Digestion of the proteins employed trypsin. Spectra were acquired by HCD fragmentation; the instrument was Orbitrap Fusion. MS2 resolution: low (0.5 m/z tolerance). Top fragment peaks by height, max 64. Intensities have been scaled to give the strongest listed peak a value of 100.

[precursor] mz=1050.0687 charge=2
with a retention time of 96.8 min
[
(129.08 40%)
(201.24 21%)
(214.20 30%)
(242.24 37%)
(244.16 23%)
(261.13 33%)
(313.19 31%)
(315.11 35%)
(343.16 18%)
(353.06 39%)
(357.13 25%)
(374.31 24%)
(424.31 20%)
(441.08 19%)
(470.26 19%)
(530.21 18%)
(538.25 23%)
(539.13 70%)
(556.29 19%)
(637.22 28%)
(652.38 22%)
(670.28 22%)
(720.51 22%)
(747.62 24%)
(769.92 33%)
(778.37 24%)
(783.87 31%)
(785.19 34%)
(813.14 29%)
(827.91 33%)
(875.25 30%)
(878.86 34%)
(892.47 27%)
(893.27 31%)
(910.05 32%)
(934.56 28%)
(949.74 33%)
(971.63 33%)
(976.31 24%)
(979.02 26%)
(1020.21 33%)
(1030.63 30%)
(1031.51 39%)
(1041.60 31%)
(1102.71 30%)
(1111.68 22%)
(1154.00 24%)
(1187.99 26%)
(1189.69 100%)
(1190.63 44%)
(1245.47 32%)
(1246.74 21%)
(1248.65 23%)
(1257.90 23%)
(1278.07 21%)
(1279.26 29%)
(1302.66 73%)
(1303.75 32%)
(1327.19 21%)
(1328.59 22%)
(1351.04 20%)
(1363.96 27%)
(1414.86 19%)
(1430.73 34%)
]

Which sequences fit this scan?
{"QLAGADLQISASELQSILNK": 0.99}

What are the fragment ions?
{"1189.69": "y11", "1302.66": "y12", "539.13": "b6-NH3", "1190.63": "y11 isotope", "129.08": "y1-H2O", "1031.51": "y9", "353.06": "b4-NH3", "242.24": "b2", "1430.73": "y13", "261.13": "y2", "1303.75": "y12 isotope", "313.19": "b3", "1102.71": "y10", "214.20": "a2", "892.47": "b9-H2O", "357.13": "y3-NH3", "374.31": "y3", "244.16": "y2-NH3", "538.25": "b6-H2O", "424.31": "b5-NH3", "470.26": "y4-NH3", "556.29": "b6 or y5-H2O", "441.08": "b5"}

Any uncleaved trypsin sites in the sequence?
No, none.

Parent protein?
Calpain-1 catalytic subunit (MGC81785, Q6AX93), residues 552 to 571.

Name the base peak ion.
m/z 1189.69, ion y11, the last 11 residues (SASELQSILNK), charge 1+.